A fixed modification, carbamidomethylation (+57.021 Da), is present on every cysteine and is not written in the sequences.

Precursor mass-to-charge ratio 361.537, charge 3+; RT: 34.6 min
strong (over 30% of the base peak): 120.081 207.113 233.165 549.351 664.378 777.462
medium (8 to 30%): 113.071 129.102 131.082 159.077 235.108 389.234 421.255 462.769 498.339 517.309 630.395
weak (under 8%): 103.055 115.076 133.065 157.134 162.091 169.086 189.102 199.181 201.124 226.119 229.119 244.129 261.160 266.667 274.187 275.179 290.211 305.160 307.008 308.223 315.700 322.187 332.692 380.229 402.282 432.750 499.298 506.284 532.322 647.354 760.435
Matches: {"ASFIDKVRF": "99%"}
Modifications: none | Formula: C51H79N13O13 | Calculated monoisotopic mass: 1081.5920 Da | Cleavages seen: 7 of 8 | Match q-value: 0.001 | Neutral mass: 1081.589 Da | Residues whose order the peaks leave open: R8-F9
Fragment annotation: 120.081 -> F immonium; 131.082 -> a2; 159.077 -> b2; 201.124 -> internal ID-CO; 207.113 -> internal SF-CO; 229.119 -> internal ID; 233.165 -> internal FI-CO; 235.108 -> internal SF; 244.129 -> internal DK; 261.160 -> internal FI; 266.667 -> y4-NH3++; 275.179 -> y4++; 305.160 -> y2-NH3; 322.187 -> y2; 332.692 -> y5++; 380.229 -> y6-H2O++; 389.234 -> y6++; 421.255 -> y3; 462.769 -> y7++; 499.298 -> internal DKVR; 506.284 -> y8++; 532.322 -> y4-NH3; 549.351 -> y4; 647.354 -> y5-NH3; 664.378 -> y5; 760.435 -> y6-NH3; 777.462 -> y6

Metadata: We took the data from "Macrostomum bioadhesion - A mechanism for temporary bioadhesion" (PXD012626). Organism(s): Macrostomum lignano. Sample details: strain: DV1; material: adhesive footprints. The proteins had been digested by chymotrypsin. Instrument: Q Exactive (fragmentation by HCD).